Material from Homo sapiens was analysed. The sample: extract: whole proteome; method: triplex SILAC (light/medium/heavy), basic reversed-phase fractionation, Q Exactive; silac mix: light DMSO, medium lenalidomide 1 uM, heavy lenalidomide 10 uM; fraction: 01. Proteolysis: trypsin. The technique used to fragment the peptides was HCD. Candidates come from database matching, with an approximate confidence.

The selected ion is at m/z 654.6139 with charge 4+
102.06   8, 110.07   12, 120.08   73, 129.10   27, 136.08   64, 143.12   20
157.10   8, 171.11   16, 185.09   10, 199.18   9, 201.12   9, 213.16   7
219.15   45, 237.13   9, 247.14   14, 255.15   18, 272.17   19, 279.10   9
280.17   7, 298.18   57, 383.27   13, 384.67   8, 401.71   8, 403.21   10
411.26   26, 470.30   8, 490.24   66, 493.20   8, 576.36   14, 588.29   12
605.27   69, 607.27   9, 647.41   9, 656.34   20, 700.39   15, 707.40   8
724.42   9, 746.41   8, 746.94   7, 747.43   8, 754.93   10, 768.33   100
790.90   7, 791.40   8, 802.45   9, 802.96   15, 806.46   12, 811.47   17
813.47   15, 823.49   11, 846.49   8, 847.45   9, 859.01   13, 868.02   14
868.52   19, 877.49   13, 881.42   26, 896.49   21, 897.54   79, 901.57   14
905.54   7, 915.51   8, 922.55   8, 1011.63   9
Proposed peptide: QWKPALVVLTEKDLLIYDSMPR
Chance of being right: 99%
PTMs: none
Elemental formula: C121H195N29O33S
Intensity explained: 46%
Bond coverage: 11 of 21
Source protein: Beta-1-syntrophin (SNTB1, Q13884)
Residues: 340-361
Precursor neutral mass: 2614.426 Da
Order taken from the database: Q1-L6, T10-D13, S19-M20, P21-R22
Fragment annotation: 102.06 is Imm-E, 136.08 is Imm-Y, 213.16 is internal LV, 255.15 is y2-17, 272.17 is y2, 279.10 is internal YD, 383.27 is internal ALVV, 384.67 is y6^2, 470.30 is internal KDLL, 490.24 is y4, 605.27 is y5, 724.42 is b6, 746.41 is b13-17^2, 754.93 is b13^2, 768.33 is y6, 790.90 is y13^2, 791.40 is y13^2 iso1, 806.46 is b7-17, 811.47 is b14^2, 823.49 is b7, 847.45 is y14^2, 859.01 is b15-18^2, 868.02 is b15^2, 868.52 is b15^2 iso1, 881.42 is y7, 922.55 is b8